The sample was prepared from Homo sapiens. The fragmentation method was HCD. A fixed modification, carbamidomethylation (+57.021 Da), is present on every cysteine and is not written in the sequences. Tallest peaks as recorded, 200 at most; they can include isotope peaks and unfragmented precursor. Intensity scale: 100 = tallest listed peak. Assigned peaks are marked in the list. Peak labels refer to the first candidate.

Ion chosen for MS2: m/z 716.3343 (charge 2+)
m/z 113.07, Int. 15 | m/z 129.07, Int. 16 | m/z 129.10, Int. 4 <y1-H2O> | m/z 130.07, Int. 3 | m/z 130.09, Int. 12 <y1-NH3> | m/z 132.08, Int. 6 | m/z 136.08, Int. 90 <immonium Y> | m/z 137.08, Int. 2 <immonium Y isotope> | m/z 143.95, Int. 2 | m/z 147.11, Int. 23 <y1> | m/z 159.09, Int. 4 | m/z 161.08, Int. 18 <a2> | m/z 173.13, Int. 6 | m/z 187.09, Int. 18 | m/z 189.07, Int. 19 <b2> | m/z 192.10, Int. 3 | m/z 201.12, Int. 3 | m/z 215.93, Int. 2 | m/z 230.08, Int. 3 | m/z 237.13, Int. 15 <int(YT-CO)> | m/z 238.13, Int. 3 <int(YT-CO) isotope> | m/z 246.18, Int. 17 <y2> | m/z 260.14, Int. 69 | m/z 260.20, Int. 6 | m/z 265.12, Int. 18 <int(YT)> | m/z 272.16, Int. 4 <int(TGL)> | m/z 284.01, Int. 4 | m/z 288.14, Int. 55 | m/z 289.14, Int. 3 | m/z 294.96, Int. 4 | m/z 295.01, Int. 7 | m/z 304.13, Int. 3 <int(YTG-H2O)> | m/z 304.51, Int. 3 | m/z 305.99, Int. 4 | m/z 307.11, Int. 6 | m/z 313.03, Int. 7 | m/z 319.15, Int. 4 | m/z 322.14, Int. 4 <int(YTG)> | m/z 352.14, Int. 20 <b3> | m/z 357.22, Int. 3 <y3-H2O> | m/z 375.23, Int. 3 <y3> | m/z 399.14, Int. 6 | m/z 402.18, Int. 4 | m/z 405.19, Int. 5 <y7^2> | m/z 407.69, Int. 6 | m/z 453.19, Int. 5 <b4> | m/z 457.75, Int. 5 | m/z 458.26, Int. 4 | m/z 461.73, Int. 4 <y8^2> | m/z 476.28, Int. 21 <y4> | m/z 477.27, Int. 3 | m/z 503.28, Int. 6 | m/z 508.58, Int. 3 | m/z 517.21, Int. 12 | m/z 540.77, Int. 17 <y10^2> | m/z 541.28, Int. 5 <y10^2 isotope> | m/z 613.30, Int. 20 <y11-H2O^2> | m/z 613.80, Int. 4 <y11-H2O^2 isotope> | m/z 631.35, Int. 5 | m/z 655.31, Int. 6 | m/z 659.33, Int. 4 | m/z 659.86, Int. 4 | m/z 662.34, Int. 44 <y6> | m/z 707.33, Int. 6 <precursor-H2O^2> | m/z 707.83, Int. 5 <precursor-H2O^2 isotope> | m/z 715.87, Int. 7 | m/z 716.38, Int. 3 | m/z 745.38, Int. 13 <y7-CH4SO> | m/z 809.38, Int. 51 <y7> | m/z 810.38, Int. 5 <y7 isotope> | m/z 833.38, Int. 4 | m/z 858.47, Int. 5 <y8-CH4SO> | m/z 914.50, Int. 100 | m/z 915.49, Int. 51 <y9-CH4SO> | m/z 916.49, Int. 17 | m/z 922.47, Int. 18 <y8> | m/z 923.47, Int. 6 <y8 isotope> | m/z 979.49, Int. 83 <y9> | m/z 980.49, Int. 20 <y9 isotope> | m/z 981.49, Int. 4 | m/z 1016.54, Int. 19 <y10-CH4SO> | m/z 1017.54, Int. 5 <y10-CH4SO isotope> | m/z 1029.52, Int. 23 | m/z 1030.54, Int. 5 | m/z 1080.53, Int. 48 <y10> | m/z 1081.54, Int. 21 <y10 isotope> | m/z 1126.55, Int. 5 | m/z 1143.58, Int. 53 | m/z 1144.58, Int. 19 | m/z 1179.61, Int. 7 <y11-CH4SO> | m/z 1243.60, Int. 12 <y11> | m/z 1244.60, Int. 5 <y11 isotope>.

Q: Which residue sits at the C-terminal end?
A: It is lysine (K).

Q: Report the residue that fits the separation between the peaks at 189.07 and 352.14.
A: The gap comes to 163.07. The residue that fits is tyrosine (Y), residue mass 163.06.

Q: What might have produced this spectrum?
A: GMYTGLM(+15.99)GETEVK
Estimated probability: 99%